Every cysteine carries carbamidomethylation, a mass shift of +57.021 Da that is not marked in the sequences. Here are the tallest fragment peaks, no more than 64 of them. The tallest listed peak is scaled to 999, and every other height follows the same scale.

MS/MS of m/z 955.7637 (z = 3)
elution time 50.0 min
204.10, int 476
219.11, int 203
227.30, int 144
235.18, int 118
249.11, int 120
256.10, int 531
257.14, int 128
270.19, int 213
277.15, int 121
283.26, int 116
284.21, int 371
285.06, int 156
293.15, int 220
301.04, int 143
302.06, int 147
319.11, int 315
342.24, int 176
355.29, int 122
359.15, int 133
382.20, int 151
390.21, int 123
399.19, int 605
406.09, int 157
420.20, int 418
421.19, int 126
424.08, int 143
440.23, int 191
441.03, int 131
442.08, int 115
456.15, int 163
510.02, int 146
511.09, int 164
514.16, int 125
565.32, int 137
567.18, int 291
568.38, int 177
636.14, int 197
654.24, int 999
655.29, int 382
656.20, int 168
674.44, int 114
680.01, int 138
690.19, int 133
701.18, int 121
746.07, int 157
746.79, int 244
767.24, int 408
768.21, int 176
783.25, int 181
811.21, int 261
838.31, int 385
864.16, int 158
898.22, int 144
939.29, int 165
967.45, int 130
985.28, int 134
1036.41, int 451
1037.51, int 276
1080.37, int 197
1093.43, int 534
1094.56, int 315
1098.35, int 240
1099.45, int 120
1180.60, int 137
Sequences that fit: {"AFYEYHSSLM[Oxidation]EPWDGPTAISFTDGK": "very high"}
Elemental formula: C131H181N29O42S; Calculated monoisotopic mass: 2864.2640 Da; From protein: Glutamate synthase [NADPH] large chain (gltA, P39812); Position in protein: 334-358; Measured neutral mass: 2864.269 Da; Order not fixed by the main ion series: A1-F2, Y5-H6, M10-E11, P12-D14, G24-K25
Marked peaks: {"204.10": "y2", "219.11": "b2", "256.10": "b4++", "284.21": "y5++", "301.04": "y3-H2O", "302.06": "y3-NH3", "319.11": "y3", "382.20": "b3", "406.09": "b6++", "420.20": "y4", "421.19": "y4 M+1", "511.09": "b4", "567.18": "y5", "654.24": "y6", "655.29": "y6 M+1", "746.79": "y14++", "767.24": "y7", "768.21": "y7 M+1", "783.25": "a6", "811.21": "b6", "838.31": "y8", "898.22": "b7", "939.29": "y9", "985.28": "b8", "1036.41": "y10", "1037.51": "y10 M+1", "1080.37": "b9-H2O", "1093.43": "y11", "1094.56": "y11 M+1", "1098.35": "b9", "1099.45": "b9 M+1"}

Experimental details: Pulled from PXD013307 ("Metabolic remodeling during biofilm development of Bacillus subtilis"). organism=Bacillus subtilis subsp. subtilis NCIB 3610 = ATCC 6051 = DSM 10. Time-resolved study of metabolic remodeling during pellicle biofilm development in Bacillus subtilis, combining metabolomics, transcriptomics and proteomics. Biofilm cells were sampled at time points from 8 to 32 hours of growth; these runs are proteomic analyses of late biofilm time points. Recorded for this sample: strain: NCIB 3610; material: pellicle biofilm cells; time: 32 h. Peptides were produced with trypsin as the protease. The fragmentation method was HCD. Fragment m/z values are accurate only to about 0.5.